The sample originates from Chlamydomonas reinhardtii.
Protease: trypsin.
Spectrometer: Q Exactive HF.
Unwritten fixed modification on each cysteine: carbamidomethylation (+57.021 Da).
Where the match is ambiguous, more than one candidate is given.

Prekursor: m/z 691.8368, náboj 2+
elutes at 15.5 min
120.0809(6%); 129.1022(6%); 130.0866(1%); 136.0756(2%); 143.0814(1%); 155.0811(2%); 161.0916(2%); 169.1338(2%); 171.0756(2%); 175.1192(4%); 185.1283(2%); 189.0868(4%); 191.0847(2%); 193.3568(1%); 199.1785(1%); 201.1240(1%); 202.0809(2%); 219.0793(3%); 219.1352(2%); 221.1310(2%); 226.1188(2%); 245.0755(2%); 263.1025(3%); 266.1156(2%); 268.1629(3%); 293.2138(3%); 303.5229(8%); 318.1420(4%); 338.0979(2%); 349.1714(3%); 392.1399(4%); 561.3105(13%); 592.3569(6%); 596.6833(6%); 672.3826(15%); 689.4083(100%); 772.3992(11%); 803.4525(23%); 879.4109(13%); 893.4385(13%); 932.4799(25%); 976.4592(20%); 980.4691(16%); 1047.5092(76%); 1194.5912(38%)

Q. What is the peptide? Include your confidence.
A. STFDENPAAFRK
Assignment confidence: near certain
Alternative assignments: nothing close

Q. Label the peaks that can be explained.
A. y_5+ 592.3569, y_6+ 689.4083, y_7+ 803.4525, y_9+ 1047.5092, y_10+ 1194.5912, b_2+ 189.0868, y_1-H2O+ 129.1022, y_1-NH3+ 130.0866, y_6-NH3+ 672.3826, b_2-H2O+ 171.0756, b_3-H2O+ 318.1420, a_2+ 161.0916, internal-AA 143.0814, internal-DE 245.0755, internal-FD 263.1025, imm(F) 120.0809

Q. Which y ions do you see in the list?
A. y5, y6, y7, y9 and y10.